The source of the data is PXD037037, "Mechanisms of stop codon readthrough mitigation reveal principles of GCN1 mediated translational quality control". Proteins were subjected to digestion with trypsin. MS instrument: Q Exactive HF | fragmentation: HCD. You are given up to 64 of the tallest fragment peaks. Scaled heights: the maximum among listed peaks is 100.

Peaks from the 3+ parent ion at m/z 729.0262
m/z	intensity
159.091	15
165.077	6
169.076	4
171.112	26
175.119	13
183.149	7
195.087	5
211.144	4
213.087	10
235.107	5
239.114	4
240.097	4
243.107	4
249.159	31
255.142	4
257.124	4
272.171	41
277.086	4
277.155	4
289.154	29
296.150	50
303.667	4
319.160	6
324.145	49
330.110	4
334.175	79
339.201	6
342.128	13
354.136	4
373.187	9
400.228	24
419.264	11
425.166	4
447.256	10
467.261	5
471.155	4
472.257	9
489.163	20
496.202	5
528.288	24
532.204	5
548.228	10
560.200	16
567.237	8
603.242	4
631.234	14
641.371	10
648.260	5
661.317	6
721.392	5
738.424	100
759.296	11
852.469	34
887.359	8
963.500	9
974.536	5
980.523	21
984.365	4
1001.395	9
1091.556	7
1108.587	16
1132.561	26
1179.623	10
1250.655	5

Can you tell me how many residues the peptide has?
19 amino acid residues.

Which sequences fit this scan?
VAYIPDEM(+15.99)AAQQNPLQQPR (99%)

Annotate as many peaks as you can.
b2 = 171.11, y1 = 175.12, IP-CO internal = 183.15, IP internal = 211.14, PD internal = 213.09, AY internal = 235.11, QN internal = 243.11, YI-CO internal = 249.16, y2-NH3 = 255.14, QQ internal = 257.12, y2 = 272.17, EM(+15.99) internal = 277.09, YI internal = 277.16, b3 = 334.18, PLQ internal = 339.20, PDE internal = 342.13, y3 = 400.23, a4 = 419.26, b4 = 447.26, PLQQ internal = 467.26, PDEM(+15.99) internal = 489.16, y4 = 528.29, PDEM(+15.99)A internal = 560.20, PDEM(+15.99)AA internal = 631.23, y5 = 641.37, y6-NH3 = 721.39, y6 = 738.42, y7 = 852.47, y8-NH3 = 963.50, y8 = 980.52, y9-NH3 = 1091.56, y9 = 1108.59, y10 = 1179.62, y11 = 1250.66

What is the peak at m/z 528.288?
mz=528.288; ion=y4; description=the last 4 residues (QQPR), charge 1+